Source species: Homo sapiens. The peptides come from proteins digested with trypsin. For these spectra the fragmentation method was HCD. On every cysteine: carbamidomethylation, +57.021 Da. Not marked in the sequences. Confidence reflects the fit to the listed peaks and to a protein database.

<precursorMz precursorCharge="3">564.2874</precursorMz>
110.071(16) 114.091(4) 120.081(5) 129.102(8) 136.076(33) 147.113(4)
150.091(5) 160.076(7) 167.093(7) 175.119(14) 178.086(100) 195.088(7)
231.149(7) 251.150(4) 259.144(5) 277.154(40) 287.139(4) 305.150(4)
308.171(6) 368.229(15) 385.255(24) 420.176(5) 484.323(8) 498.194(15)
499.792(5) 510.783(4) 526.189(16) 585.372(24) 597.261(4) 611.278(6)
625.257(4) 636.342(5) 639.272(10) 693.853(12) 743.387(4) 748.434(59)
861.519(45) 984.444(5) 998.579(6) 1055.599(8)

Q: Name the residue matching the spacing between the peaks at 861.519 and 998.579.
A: Taking the difference yields 137.060, in agreement with histidine (H), residue mass 137.059.

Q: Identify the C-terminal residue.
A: R = arginine.

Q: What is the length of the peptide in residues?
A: 14 residues.

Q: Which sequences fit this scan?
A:
1. (ac)-YVDSEGHLYTVPIR, confident, 99%

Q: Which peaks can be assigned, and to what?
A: y1 175.119, y3 385.255, y4 484.323, y5 585.372, y6 748.434, y7 861.519, y8 998.579, y8²⁺ 499.792, y9 1055.599, y11²⁺ 636.342, y12²⁺ 693.853, y13²⁺ 743.387, b2 305.150, b3 420.176, y3-NH3 368.229, b2-H2O 287.139, a1 178.086, a2 277.154, int. GH-CO 167.093, int. GH 195.088, int. HL 251.150, int. GHL 308.171, imm. H 110.071, imm. Y 136.076

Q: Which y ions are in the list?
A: y1, y3, y4, y5, y6, y7, y8, y9, y11, y12 and y13.

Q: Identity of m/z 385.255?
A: Peak at m/z 385.255, assigned y3: the last 3 residues (PIR), charge 1+.

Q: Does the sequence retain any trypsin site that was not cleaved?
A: No missed sites.

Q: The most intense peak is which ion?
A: The peak at m/z 178.086 comes from a1, that is, the first residue (Y), charge 1+, minus CO.